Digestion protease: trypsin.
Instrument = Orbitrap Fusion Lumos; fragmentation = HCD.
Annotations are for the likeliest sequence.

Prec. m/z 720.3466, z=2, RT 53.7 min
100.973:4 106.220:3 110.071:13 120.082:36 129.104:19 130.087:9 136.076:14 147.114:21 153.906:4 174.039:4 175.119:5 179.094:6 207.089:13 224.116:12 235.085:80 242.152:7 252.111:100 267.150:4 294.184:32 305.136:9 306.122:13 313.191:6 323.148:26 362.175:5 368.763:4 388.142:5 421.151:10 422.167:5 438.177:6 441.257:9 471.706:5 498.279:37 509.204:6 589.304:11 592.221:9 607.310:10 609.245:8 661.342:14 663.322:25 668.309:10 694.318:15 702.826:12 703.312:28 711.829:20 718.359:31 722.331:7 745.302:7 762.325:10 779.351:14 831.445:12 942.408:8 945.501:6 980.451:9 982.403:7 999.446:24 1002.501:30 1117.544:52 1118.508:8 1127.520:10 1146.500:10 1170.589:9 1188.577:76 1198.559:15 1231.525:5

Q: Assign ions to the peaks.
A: immonium H = 110.071 | immonium F = 120.082 | y1-H2O = 129.104 | y1-NH3 = 130.087 | immonium Y = 136.076 | y1 = 147.114 | a2 = 224.116 | b2-NH3 = 235.085 | b2 = 252.111 | y2 = 294.184 | b3-H2O = 305.136 | b3-NH3 = 306.122 | b3 = 323.148 | b4-NH3 = 421.151 | b4 = 438.177 | y3 = 441.257 | b9(2+) = 471.706 | y4 = 498.279 | b6-NH3 = 592.221 | b6 = 609.245 | y5 = 661.342 | y12(2+) = 663.322 | precursor-NH3(2+) = 711.829 | y6 = 718.359 | b7 = 722.331 | b8-NH3 = 762.325 | b8 = 779.351 | y7 = 831.445 | b9 = 942.408 | y8 = 945.501 | b10-NH3 = 982.403 | b10 = 999.446 | y9 = 1002.501 | y10 = 1117.544 | a11 = 1118.508 | b11 = 1146.500 | y11-H2O = 1170.589 | y11 = 1188.577

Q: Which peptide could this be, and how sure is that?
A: NHADGNLGYGFFK
Probability: 0.99
Alternative assignments: none found

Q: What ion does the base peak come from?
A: m/z 252.111 is b2: the first 2 residues (NH), charge 1+.